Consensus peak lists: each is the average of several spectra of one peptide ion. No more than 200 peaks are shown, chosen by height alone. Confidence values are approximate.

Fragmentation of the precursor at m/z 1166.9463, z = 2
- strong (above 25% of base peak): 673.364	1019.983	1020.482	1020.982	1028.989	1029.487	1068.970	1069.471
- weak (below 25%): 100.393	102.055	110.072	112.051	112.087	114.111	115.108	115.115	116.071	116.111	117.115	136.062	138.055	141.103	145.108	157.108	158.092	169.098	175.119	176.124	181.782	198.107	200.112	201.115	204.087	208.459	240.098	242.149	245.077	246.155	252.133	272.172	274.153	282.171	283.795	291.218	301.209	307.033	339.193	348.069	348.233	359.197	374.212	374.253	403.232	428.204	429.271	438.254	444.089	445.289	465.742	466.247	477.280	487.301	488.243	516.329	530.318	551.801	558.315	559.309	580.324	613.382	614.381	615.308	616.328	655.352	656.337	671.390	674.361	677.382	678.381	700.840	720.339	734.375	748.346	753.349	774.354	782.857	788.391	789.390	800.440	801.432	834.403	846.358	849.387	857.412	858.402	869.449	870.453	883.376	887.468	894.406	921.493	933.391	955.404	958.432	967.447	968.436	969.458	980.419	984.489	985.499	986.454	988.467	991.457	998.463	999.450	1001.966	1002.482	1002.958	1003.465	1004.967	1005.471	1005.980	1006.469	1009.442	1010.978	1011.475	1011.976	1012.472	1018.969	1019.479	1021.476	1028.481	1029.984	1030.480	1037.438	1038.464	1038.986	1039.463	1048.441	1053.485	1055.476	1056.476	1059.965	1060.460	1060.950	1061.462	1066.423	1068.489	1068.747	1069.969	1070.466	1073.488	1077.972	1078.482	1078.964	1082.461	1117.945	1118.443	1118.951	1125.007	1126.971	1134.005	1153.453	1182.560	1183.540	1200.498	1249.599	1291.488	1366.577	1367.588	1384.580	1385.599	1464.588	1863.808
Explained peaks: 102.055 = immonium E | 112.087 = immonium R-NH3 | 114.111 = tag reporter | 115.108 = tag reporter | 115.115 = tag reporter | 116.111 = tag reporter | 117.115 = tag reporter | 145.108 = tag ion | 157.108 = y1-H2O | 158.092 = y1-NH3 | 175.119 = y1 | 176.124 = y1 iso1 | 246.155 = y2 | 301.209 = b1 | 374.212 = y3 | 429.271 = b2 | 487.301 = y4 | 530.318 = a3 | 558.315 = b3 | 559.309 = b3 iso1 | 616.328 = y5 | 655.352 = y6-H2O | 656.337 = y6-NH3 | 671.390 = b4 | 673.364 = y6 | 674.361 = y6 iso1 | 788.391 = y7 | 789.390 = y7 iso1 | 800.440 = b5 | 801.432 = b5 iso1 | 857.412 = y8-H3PO4 | 858.402 = y8-H3PO4 iso1 | 869.449 = b6-H3PO4 | 870.453 = b6-H3PO4 iso1 | 955.404 = y8 | 967.447 = b6 | 968.436 = b6 iso1 | 984.489 = b7-H3PO4 | 985.499 = b7-H3PO4 iso1 | 986.454 = y9-H3PO4 | 1066.423 = y9-H2O | 1082.461 = b7 | 1117.945 = precursor-H3PO4++ | 1118.443 = precursor-H3PO4++ iso1 | 1118.951 = precursor-H3PO4++ iso2 | 1153.453 = y10-H3PO4
Matches:
  (+144.10)-RQELES(+79.97)DS(+79.97)ES(+79.97)DGELQAR | secure, 99%
Formula: C80[13C]3H140N26[15N]O45P3
Bonds covered: 15 of 16
From protein: Histone-lysine N-methyltransferase SETD2 (Setd2, E9Q5F9)
Position in protein: 1382-1398
Stretches of unproven order: S8-E9

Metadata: Sampled organism(s): Mus musculus. Dissociation method: HCD.